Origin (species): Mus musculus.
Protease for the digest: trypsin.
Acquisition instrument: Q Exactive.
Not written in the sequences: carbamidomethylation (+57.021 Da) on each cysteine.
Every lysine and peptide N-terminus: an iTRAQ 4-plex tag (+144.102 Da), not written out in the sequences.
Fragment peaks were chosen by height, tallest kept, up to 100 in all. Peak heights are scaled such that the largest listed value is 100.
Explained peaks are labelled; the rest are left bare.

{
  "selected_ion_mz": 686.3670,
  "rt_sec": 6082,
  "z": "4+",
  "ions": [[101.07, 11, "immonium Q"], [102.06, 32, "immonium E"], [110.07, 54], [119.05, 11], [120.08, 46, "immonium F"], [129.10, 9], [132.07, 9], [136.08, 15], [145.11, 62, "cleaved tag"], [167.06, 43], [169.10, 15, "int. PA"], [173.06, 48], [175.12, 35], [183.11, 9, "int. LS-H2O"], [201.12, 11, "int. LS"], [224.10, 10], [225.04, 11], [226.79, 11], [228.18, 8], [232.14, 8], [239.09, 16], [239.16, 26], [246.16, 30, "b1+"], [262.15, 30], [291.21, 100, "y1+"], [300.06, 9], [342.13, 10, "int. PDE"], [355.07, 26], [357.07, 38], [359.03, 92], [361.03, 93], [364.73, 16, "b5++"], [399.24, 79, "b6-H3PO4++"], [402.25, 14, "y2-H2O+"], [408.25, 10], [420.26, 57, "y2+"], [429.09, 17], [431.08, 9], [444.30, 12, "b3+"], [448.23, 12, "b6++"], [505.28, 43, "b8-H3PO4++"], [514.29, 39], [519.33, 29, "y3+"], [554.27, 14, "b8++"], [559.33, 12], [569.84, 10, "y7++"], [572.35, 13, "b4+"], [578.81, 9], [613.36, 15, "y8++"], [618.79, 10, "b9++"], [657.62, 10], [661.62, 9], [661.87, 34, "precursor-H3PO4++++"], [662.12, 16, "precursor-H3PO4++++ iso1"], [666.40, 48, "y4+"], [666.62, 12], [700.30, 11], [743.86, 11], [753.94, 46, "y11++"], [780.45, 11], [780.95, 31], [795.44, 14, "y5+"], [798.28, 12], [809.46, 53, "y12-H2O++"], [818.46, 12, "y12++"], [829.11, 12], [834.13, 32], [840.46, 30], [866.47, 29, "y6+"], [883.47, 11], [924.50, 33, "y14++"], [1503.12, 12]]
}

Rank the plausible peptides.
TVVQRS(ph)PDEPALSKAEFVEK - 0.99

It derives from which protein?
Tetratricopeptide repeat protein 28 (Ttc28, Q80XJ3), residues 36 to 55.